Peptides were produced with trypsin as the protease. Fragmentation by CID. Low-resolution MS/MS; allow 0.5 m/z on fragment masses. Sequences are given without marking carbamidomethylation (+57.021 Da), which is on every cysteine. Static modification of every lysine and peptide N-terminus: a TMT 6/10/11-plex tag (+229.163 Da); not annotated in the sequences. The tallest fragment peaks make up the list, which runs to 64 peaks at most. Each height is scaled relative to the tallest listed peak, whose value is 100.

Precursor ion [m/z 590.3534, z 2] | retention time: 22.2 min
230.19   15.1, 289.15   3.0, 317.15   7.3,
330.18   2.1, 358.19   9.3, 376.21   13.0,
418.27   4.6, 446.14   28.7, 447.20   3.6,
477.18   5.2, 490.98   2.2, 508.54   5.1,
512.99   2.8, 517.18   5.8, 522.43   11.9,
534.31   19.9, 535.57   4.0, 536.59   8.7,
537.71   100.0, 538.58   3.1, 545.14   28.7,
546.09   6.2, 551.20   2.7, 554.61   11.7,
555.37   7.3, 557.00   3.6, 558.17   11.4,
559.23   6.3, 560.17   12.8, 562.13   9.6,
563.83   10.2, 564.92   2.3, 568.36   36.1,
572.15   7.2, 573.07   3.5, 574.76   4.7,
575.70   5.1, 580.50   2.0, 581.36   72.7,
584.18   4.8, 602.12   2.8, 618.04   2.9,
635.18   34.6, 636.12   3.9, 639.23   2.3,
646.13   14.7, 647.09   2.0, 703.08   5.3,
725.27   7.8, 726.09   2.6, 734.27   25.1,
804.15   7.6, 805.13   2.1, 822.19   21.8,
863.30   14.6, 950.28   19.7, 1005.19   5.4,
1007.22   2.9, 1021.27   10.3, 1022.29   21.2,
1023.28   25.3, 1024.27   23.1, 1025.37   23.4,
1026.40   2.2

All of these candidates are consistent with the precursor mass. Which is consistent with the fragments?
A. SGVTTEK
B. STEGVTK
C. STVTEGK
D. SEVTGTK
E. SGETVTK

It is D, SEVTGTK. Matched b and y fragment ions: 5 for A, 7 for B, 8 for C, 12 for D and 6 for E.

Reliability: 99%
Peak assignments: a1 289.15, b1 317.15, y1-H2O 358.19, y1 376.21, b2 446.14, b2 iso1 447.20, y2 477.18, y3 534.31, b3 545.14, b3 iso1 546.09, parent-H2O^2 581.36, y4 635.18, y4 iso1 636.12, b4 646.13, b4 iso1 647.09, b5 703.08, y5 734.27, b6 804.15, b6 iso1 805.13, y6 863.30